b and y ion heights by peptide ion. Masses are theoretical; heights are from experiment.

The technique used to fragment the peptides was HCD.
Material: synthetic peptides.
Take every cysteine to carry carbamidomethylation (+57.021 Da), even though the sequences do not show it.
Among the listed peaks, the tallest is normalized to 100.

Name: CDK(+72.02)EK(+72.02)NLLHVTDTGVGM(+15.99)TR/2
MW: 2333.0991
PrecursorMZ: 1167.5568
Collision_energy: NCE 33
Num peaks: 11
175.119 65 y_1+
276.167 23 y_2+
480.223 20 y_4+
636.313 12 y_6+
737.361 64 y_7+
852.388 12 y_8+
953.436 70 y_9+
1030.028 16 y_17++
1052.504 56 y_10+
1189.563 100 y_11+
1302.647 34 y_12+

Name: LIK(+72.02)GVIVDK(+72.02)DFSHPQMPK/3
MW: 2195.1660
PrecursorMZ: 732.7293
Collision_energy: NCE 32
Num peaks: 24
147.113 33 y_1+
227.175 36 b_2+
244.166 100 y_2+
252.136 7 y_4++
375.206 15 y_3+
427.292 20 b_3+
503.265 12 y_4+
583.381 15 b_5+
600.317 83 y_5+
643.814 36 y_10++
701.327 24 y_11++
737.376 5 y_6+
750.861 15 y_12++
807.403 54 y_13++
824.408 42 y_7+
856.937 16 y_14++
885.448 39 y_15++
971.477 21 y_8+
985.506 22 y_16++
1086.504 10 y_9+
1286.620 10 y_10+
1401.647 43 y_11+
1500.715 6 y_12+
1613.799 2 y_13+

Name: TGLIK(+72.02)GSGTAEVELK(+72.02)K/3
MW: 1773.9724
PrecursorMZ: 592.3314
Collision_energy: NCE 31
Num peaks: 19
147.113 95 y_1+
159.076 59 b_2+
272.160 100 b_3+
344.716 3 y_5++
347.229 47 y_2+
365.211 7 b_7++
385.245 3 b_4+
460.313 42 y_3+
544.285 4 b_11++
585.361 31 b_5+
589.356 55 y_4+
593.819 12 b_12++
658.341 81 b_13++
688.424 40 y_5+
729.414 10 b_7+
817.467 49 y_6+
888.504 24 y_7+
958.520 5 b_10+
1046.573 10 y_9+

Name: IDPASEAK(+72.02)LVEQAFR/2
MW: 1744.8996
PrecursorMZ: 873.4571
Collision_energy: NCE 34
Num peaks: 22
175.119 35 y_1+
229.118 14 b_2+
322.187 12 y_2+
326.171 6 b_3+
393.224 14 y_3+
397.208 5 b_4+
484.240 4 b_5+
521.283 29 y_4+
613.283 3 b_6+
650.326 56 y_5+
684.320 6 b_7+
749.394 71 y_6+
759.402 20 y_13++
862.478 100 y_7+
884.436 14 b_8+
997.520 6 b_9+
1062.594 71 y_8+
1133.631 81 y_9+
1262.674 40 y_10+
1349.706 73 y_11+
1420.743 28 y_12+
1517.796 15 y_13+

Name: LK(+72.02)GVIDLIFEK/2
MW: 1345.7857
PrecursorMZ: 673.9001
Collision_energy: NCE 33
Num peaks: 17
147.113 19 y_1+
276.155 9 y_2+
314.207 37 b_2+
371.229 24 b_3+
423.224 41 y_3+
470.297 16 b_4+
536.308 19 y_4+
583.381 6 b_5+
617.358 5 y_10++
649.392 18 y_5+
698.408 5 b_6+
764.419 17 y_6+
811.492 7 b_7+
877.503 34 y_7+
976.571 10 y_8+
1033.593 100 y_9+
1233.709 10 y_10+

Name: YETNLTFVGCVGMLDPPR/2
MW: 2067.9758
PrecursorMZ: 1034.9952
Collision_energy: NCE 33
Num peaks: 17
175.119 15 y_1+
272.172 1 y_2+
293.113 9 b_2+
369.224 100 y_3+
394.161 3 b_3+
484.251 1 y_4+
508.204 2 b_4+
621.288 2 b_5+
728.376 1 y_6+
785.397 3 y_7+
884.466 2 y_8+
968.472 1 b_8+
1044.496 2 y_9+
1101.518 17 y_10+
1200.586 10 y_11+
1347.655 8 y_12+
1448.703 9 y_13+

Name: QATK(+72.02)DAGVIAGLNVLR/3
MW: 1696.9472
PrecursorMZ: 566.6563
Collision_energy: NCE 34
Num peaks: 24
175.119 18 y_1+
200.103 2 b_2+
288.203 8 y_2+
307.703 2 y_5++
308.650 2 b_5++
344.169 2 b_6++
371.732 1 y_7++
372.680 4 b_7++
387.271 5 y_3+
422.214 3 b_8++
428.274 1 y_8++
478.756 1 b_9++
501.267 2 b_4+
501.314 24 y_4+
614.398 15 y_5+
616.294 6 b_5+
671.420 99 y_6+
687.331 2 b_6+
742.457 100 y_7+
744.352 28 b_7+
843.421 32 b_8+
855.541 33 y_8+
956.505 2 b_9+
1084.563 1 b_11+

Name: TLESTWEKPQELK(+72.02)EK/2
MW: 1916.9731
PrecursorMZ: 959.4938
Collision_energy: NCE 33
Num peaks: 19
147.113 13 y_1+
215.139 30 b_2+
276.155 11 y_2+
344.182 11 b_3+
431.214 4 b_4+
476.271 27 y_3+
589.356 10 y_4+
693.867 3 y_10++
718.398 5 y_5+
744.391 5 y_11++
787.907 8 y_12++
846.457 4 y_6+
852.428 7 y_13++
943.509 100 y_7+
1071.604 27 y_8+
1200.647 17 y_9+
1386.726 14 y_10+
1487.774 5 y_11+
1574.806 9 y_12+